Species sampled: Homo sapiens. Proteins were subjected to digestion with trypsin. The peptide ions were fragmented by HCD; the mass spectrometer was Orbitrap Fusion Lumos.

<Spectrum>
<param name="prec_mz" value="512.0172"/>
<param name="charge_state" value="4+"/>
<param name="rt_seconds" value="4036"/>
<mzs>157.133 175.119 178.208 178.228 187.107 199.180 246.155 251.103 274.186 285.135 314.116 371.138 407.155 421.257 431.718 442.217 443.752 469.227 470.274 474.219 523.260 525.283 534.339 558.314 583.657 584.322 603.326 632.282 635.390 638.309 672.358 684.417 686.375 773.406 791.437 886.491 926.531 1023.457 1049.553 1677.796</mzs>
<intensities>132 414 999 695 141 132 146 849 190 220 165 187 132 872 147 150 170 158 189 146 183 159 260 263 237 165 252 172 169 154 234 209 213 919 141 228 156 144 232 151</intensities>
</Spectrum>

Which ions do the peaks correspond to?
* 175.119 = y1
* 274.186 = y2
* 421.257 = y3
* 534.339 = y4
* 635.390 = y5
* 686.375 = y10^2
* 791.437 = y12^2
* 407.155 = b3
* 523.260 = b8^2
* 251.103 = a2

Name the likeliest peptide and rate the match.
DYQGPLK(gg)EHEVTIFVR [very strong]

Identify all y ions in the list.
y1, y2, y3, y4, y5, y10 and y12.

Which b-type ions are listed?
b3 and b8.

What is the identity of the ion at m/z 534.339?
The ion observed at m/z 534.339 is y4. It represents the last 4 residues (IFVR), charge 1+.

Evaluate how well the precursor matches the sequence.
m/z calculated: 512.0167. Resulting error: +0.9 ppm.